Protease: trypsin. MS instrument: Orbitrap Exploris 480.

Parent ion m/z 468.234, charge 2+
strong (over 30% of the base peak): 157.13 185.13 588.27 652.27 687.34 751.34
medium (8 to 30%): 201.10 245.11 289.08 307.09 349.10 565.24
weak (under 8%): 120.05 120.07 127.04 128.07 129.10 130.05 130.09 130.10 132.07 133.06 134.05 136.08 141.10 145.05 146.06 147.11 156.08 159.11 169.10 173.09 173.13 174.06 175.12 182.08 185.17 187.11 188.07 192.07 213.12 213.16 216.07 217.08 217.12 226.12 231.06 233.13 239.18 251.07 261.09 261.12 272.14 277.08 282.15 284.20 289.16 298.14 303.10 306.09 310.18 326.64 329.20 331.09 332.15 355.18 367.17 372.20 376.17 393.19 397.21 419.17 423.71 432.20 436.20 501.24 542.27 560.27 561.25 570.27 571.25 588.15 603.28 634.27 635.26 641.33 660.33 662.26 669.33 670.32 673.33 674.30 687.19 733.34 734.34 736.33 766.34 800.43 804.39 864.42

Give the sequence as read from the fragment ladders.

Converting the precursor at m/z 468.234 (2+) to neutral mass gives 934.453 Da.

Beginning at water plus a proton (19.018), read the y ions from the C-terminus:
y1 175.12: +156.10 = R
y2 289.16: +114.04 = N
y3 436.20: +147.04 = M(+15.99)
y4 565.24: +129.04 = E
y5 652.27: +87.03 = S
y6 751.34: +99.07 = V
y7 864.42: +113.08 = L/I
From the final y ion to the full peptide (MH+): 71.04 = A

b ions, from the N-terminus, starting at a proton (1.007):
b2 185.13: +184.12 = a gap that could be A + L/I
b3 284.20: +99.07 = V

The peptide ALVSEM(ox)NR is the match, with a theoretical mass of 934.454 Da. The masses do not tell L from I, so that choice is not read from the ladders.

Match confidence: 99%
Peak assignments: 652.27 y5, 157.13 a2, 185.13 b2, 751.34 y6, 588.27 y5-CH4SO, 687.34 y6-CH4SO, 565.24 y4, 185.17 int(LV-CO), 376.17 y6++, 501.24 y4-CH4SO, 175.12 y1, 436.20 y3, 187.11 int(VS), 326.64 y5++, 284.20 b3, 634.27 y5-H2O, 159.11 int(VS-CO), 213.16 int(LV), 372.20 y3-CH4SO, 289.16 y2, 169.10 int(VS-H2O), 217.08 int(SE), 272.14 y2-NH3, 419.17 y3-NH3, 864.42 y7, 423.71 y7-H2O++, 367.17 y6-H2O++, 800.43 y7-CH4SO